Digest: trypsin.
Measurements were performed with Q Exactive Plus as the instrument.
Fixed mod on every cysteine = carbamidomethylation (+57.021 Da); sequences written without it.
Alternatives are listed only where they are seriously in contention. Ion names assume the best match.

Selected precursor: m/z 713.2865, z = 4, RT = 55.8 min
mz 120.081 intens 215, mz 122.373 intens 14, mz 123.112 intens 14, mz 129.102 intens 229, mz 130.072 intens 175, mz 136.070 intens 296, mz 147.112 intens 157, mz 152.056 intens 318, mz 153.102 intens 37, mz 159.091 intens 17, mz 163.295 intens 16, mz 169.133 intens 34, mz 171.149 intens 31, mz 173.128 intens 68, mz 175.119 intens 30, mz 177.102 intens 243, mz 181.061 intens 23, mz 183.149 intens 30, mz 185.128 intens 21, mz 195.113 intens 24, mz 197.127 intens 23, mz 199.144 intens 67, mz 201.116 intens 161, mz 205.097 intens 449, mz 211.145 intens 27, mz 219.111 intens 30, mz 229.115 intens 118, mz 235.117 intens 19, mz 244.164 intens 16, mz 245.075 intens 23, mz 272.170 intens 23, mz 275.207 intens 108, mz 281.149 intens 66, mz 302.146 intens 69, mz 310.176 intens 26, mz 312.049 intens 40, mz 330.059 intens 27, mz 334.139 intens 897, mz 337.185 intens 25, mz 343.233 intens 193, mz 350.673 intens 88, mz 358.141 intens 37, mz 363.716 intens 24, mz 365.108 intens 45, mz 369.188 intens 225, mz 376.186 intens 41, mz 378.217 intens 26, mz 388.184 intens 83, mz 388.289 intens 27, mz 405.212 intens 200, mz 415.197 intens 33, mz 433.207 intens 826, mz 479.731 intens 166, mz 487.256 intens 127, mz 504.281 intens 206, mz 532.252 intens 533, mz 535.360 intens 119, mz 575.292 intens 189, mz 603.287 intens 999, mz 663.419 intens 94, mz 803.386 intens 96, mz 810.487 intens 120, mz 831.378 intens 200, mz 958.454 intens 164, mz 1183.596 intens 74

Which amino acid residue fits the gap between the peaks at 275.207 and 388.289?
Spacing 113.082 -> leucine or isoleucine (L/I), residue mass 113.084.

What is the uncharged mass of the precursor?
It is 2849.117 Da, since (m/z − 1.00728) × 4 gives that value.

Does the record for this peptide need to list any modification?
Yes, list phosphorylation on S9 and phosphorylation on S10.

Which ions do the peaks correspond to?
147.112 y(1) +K, 275.207 y(2) +K, 388.289 y(3) +I, 535.360 y(4) +F, 663.419 y(5) +Q, 810.487 y(6) +F, 1183.596 y(9) +DEE, 369.188 b(3) +RPD, 532.252 b(4) +Y, 603.287 b(5) +A, 302.146 b(5)^2, 350.673 b(6)^2 +P, 831.378 b(7) +M, 129.102 y(1)-H2O, 575.292 a(5), 803.386 a(7), 358.141 int. PME, 120.081 F immonium

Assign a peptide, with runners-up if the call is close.
RPDYAPMES[+79.9663]S[+79.9663]DEEDEEFQFIKK (confidence 99%)

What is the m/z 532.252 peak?
The peak at m/z 532.252 is b(4): the first 4 residues (RPDY), charge 1+.

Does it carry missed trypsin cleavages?
1 altogether: after K21.